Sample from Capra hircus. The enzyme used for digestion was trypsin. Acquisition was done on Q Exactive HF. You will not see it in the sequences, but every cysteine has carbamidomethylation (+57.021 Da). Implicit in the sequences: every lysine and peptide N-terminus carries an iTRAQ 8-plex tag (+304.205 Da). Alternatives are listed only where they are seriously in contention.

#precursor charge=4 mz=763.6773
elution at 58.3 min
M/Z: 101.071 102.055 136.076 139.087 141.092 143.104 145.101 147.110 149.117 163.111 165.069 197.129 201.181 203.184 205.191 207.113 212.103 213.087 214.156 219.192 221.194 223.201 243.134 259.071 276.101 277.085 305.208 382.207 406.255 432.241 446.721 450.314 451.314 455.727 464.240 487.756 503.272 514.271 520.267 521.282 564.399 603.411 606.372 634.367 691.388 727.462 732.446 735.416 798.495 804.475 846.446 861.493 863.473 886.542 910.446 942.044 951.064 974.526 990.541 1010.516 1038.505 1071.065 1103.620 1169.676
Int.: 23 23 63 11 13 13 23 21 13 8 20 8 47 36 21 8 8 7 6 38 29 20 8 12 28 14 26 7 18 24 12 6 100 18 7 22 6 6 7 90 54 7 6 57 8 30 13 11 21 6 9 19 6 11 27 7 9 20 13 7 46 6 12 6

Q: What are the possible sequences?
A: TDLEM[+15.9949]QIEGLKEELAYLK
Confidence in the match: 99%
Next best: n/a

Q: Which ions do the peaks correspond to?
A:
| m/z | ion |
|---|---|
| 451.31 | y1 |
| 521.28 | b2 |
| 136.08 | imm Y |
| 634.37 | b3 |
| 564.40 | y2 |
| 1038.51 | b6 |
| 727.46 | y3 |
| 276.10 | internal M[+15.9949]Q |
| 910.45 | b5 |
| 305.21 | whole tag |
| 101.07 | imm Q |
| 102.06 | imm E |
| 798.50 | y4 |
| 406.26 | b1 |
| 277.09 | internal EM[+15.9949] |
| 259.07 | internal EM[+15.9949]-18 |
| 886.54 | y10^2+ |
| 846.45 | b5-64 |
| 951.06 | y11^2+ |
| 243.13 | internal LE |
| 691.39 | internal KEE |
| 603.41 | internal GLK |
| 942.04 | y11-18^2+ |
| 804.48 | internal LKEE |
| 1169.68 | y7 |
| 1071.07 | b13^2+ |
| 606.37 | a3 |
| 503.27 | b2-18 |

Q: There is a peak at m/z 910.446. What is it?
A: At m/z 910.446: b5, corresponding to the first 5 residues (TDLEM), charge 1+.

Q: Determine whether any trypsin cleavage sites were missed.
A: Number missed: 1, directly after K11.